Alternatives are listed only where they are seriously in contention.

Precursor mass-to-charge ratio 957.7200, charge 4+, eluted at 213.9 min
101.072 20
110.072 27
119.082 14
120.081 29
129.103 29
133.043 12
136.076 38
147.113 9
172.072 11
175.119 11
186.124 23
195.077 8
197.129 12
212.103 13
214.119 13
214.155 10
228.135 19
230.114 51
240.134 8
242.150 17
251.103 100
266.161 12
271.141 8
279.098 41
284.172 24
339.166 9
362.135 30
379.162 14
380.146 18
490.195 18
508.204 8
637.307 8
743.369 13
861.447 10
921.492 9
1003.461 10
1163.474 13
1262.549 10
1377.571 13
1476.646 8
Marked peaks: 147.11: y1+, 284.17: y2+, 743.37: y6+, 1003.46: y8+, 1163.47: y9+, 1262.55: y10+, 1377.57: y11+, 1476.65: y12+, 279.10: b2+, 380.15: b3+, 508.20: b4+, 129.10: y1-H2O+, 266.16: y2-H2O+, 362.14: b3-H2O+, 490.20: b4-H2O+, 251.10: a2+, 172.07: GN internal, 186.12: NV-CO internal, 212.10: TQ-H2O internal, 214.12: NV internal, 214.16: QI-CO internal, 228.14: IN internal, 230.11: TQ internal, 242.15: QI internal, 271.14: NVG internal, 101.07: Imm-Q, 110.07: Imm-H, 133.04: Imm-C(cam), 136.08: Imm-Y
Top candidate: DYTQINVGNLELSANHNILQIVDVC[Carbamidomethyl]MESEKDHK via the M+1 peak
Estimated confidence: 0.80
Other possibilities: none close

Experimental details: Derived from Homo sapiens. Experimental condition: material: peripheral blood mononuclear cells; treatment: untreated control; extract: nuclear proteins; method: Q Exactive LC-MS/MS. Digestion protease: trypsin. Dissociation method: HCD.